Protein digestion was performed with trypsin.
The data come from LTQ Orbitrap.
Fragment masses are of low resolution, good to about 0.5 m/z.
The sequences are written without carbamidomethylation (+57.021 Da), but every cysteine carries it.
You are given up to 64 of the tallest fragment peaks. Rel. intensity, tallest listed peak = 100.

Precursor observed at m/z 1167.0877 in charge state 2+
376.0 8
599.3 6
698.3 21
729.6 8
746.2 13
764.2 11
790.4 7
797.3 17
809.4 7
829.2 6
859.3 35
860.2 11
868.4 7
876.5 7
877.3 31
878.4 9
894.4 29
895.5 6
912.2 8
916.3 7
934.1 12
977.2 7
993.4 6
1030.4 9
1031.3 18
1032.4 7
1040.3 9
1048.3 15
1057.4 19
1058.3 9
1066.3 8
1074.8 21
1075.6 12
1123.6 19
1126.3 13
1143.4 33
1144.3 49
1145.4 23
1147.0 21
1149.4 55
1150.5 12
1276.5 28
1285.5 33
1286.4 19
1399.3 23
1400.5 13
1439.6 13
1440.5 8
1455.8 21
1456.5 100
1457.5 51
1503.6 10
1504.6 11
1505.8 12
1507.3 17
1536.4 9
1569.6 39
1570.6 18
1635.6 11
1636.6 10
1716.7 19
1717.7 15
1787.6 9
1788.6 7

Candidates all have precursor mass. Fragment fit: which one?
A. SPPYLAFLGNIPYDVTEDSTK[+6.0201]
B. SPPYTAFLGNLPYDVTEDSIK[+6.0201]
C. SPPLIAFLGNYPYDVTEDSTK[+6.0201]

The answer is B.

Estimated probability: 0.99
Fragment matches:
* 599.3 = b(6)-18
* 698.3 = y(6)
* 746.2 = b(7)-18
* 764.2 = b(7)
* 797.3 = y(7)
* 859.3 = b(8)-18 or y(15)^2
* 877.3 = b(8)
* 878.4 = b(8) isotope
* 894.4 = y(16)^2 or y(8)-18
* 912.2 = y(8)
* 916.3 = b(9)-18
* 1030.4 = b(10)-18
* 1031.3 = b(10)-17
* 1032.4 = b(10)-17 isotope
* 1048.3 = b(10)
* 1057.4 = y(9)-18
* 1074.8 = y(19)^2
* 1123.6 = y(20)^2
* 1143.4 = b(11)-18
* 1144.3 = b(11)-17
* 1145.4 = b(11)-17 isotope
* 1285.5 = y(11)
* 1286.4 = y(11) isotope
* 1439.6 = y(13)-17
* 1440.5 = y(13)-17 isotope
* 1456.5 = y(13)
* 1457.5 = y(13) isotope
* 1569.6 = y(14)
* 1570.6 = y(14) isotope
* 1635.6 = b(15)
* 1636.6 = b(15) isotope
* 1716.7 = y(15)
* 1717.7 = y(15) isotope